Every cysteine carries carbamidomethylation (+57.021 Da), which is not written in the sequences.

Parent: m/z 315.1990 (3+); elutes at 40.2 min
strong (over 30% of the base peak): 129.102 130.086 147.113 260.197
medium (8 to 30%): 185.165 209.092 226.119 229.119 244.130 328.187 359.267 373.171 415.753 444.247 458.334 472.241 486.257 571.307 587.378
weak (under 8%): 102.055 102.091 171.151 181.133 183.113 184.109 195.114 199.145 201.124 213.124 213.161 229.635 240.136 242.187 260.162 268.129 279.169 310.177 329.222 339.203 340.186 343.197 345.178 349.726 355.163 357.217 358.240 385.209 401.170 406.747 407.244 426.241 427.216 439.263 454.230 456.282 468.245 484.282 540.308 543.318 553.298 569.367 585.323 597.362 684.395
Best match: LDKEVVIK, probability 99%
Mods: none
Chemical formula: C43H78N10O13
Precursor error: +0.2 ppm
Matched intensity: 81%
Cleavages seen: 7 of 7
Observed mass: 942.575 Da
Annotation:
y1-H2O 129.102
y1 147.113
y1-NH3 130.086
y2 260.197
y5 587.378
int. DKE 373.171
int. DKEV 472.241
y3 359.267
int. DK 244.130
int. VI-CO 185.165
b4 486.257
int. EVV 328.187
b2 229.119
y4 458.334
y7^2 415.753
int. DKE-H2O 355.163
y5-H2O 569.367
a2 201.124
y6-NH3^2 349.726
b3 357.217
y2-H2O 242.187
b4-H2O 468.245
b5 585.323
int. VV 199.145
int. VI 213.161
y6^2 358.240
int. EVV-H2O 310.177
b3-H2O 339.203
int. KEVV 456.282
int. VV-CO 171.151
y7-NH3^2 407.244
b3-NH3 340.186
a3 329.222
y7-H2O^2 406.747
imm. E 102.055
b6 684.395

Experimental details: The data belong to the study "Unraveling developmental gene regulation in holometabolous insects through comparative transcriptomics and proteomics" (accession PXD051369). Species: Bombyx mori. Experimental condition: material: whole animal; time: egg, freshly laid (white); stage: egg. The sample was digested using trypsin. The spectra come from Orbitrap Exploris 480, and fragmentation was by HCD.